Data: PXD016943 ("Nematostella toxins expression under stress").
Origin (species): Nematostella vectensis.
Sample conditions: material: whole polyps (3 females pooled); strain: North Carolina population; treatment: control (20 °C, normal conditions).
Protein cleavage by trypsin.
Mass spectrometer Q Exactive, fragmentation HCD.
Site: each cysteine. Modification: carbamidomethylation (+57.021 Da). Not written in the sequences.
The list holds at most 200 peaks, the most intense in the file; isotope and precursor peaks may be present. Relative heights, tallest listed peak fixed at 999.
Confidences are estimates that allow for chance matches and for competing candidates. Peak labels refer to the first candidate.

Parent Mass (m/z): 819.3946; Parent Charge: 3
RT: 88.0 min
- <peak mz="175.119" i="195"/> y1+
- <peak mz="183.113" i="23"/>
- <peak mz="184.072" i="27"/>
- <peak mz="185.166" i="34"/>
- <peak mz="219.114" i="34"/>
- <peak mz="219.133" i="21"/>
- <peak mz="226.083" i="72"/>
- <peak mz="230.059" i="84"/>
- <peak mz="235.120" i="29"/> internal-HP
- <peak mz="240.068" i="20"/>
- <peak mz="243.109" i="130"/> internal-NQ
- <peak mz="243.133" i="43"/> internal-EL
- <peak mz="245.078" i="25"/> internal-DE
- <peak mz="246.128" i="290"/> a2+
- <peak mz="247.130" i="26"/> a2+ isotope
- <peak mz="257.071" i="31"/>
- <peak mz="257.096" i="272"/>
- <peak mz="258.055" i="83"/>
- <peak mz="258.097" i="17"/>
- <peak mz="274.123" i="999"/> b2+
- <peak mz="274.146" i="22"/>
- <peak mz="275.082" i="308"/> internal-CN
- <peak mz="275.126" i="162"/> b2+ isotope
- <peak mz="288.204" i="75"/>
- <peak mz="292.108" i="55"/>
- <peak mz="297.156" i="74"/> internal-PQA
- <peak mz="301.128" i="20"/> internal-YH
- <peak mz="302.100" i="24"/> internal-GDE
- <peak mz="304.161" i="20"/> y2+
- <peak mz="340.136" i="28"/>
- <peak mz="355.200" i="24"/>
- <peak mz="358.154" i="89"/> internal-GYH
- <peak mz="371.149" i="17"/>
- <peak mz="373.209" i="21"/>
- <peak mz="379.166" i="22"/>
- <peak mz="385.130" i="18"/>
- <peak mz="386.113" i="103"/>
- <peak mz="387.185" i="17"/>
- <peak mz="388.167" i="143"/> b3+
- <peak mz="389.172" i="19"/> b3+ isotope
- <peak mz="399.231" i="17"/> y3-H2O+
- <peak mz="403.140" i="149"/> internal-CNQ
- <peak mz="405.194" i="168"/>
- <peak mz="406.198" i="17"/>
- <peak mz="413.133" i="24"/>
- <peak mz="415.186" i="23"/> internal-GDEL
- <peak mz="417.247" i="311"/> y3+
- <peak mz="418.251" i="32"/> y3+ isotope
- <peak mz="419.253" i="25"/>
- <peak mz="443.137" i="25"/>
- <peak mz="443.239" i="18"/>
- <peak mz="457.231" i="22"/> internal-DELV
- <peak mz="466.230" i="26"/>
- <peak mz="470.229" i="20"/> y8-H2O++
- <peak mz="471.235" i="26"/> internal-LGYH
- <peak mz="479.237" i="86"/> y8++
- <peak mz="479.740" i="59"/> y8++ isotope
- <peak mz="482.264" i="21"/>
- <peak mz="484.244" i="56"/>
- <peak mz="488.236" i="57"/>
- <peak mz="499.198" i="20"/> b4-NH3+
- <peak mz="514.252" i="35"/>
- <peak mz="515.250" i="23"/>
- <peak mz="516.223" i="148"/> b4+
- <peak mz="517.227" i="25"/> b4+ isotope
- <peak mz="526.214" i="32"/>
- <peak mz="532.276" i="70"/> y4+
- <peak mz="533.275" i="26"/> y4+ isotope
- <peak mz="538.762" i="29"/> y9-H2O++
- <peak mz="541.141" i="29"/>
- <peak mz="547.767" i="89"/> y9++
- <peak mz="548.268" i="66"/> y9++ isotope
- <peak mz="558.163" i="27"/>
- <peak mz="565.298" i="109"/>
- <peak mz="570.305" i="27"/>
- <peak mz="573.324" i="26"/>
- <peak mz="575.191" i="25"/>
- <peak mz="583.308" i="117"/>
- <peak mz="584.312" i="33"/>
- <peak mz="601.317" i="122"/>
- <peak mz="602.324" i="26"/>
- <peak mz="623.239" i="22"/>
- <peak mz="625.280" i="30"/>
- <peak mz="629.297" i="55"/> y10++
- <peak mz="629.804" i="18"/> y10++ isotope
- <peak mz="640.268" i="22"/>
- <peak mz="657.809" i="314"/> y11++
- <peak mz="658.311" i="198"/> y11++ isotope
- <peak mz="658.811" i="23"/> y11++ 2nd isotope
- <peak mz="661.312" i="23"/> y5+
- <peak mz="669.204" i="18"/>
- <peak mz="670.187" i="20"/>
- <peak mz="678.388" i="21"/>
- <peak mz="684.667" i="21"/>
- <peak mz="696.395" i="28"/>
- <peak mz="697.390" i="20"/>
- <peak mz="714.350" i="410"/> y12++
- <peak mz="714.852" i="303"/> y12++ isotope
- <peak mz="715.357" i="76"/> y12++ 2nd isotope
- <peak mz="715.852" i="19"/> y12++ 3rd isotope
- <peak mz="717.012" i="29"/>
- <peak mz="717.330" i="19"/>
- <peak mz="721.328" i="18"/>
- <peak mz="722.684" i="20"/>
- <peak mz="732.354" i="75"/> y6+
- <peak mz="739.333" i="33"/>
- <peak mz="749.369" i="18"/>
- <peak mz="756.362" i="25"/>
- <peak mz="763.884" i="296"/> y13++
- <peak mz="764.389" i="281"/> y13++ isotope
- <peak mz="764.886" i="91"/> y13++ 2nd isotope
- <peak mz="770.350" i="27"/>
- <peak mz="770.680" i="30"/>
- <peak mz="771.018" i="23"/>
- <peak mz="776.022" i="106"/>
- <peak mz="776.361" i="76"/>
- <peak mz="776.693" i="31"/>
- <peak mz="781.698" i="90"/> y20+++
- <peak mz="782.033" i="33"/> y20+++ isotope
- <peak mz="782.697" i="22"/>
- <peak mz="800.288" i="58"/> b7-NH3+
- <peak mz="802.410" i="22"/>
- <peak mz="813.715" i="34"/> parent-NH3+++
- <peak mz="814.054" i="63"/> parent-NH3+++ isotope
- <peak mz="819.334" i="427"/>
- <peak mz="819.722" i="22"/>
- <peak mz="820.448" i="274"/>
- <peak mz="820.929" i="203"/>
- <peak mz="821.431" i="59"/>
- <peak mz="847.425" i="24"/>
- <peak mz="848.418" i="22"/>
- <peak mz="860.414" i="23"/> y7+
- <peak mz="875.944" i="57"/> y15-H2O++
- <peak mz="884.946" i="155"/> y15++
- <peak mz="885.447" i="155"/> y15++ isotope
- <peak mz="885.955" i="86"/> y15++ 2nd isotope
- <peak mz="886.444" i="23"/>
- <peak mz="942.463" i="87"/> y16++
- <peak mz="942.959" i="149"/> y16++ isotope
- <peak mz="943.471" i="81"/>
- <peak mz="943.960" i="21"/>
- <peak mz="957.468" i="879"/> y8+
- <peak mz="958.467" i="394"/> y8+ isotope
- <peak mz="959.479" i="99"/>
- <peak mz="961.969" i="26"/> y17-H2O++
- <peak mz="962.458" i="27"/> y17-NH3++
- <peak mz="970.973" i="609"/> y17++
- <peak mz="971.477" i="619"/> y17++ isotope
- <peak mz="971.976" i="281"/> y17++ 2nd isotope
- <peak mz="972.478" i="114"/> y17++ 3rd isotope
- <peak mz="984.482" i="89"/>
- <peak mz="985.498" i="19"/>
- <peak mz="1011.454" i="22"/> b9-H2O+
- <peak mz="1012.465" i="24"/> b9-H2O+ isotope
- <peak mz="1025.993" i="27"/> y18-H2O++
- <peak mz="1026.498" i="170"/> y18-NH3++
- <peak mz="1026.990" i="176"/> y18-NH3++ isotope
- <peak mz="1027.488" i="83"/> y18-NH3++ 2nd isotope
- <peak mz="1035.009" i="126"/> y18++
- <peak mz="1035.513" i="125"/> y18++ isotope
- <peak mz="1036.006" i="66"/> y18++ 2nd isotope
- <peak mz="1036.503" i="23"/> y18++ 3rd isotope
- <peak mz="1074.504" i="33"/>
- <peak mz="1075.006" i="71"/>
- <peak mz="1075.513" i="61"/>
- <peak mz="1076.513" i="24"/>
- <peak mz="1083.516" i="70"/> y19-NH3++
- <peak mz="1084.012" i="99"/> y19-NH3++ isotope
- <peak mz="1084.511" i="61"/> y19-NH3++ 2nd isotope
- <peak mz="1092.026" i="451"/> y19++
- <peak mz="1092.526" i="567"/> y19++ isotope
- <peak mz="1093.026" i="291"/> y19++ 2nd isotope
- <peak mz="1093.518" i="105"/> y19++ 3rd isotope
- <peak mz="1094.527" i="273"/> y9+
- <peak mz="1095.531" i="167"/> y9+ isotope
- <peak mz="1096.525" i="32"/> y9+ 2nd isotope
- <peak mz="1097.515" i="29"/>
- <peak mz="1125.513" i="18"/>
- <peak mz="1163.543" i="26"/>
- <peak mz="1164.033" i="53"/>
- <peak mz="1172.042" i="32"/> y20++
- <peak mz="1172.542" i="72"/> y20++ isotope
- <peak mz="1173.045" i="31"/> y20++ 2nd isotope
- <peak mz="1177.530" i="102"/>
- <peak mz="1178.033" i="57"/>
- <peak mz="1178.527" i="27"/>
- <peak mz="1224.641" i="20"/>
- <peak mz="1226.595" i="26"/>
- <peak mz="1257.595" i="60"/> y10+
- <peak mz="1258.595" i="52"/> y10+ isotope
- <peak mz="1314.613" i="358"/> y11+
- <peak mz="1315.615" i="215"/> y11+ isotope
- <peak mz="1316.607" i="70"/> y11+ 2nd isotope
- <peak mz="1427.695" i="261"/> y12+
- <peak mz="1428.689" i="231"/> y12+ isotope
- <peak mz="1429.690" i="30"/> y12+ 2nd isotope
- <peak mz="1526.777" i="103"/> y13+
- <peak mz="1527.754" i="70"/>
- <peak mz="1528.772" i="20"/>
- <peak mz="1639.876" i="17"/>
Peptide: ICNQGDELVLGYHPQAEDIER
Confidence: almost certain, 99%
Next best: none
PTMs: only the fixed ones
Monoisotopic mass: 2455.1438 Da
Precursor error: +7.4 ppm
Bonds covered: 19 of 20
Observed mass: 2455.162 Da
Order not shown by the fragments: E7-L8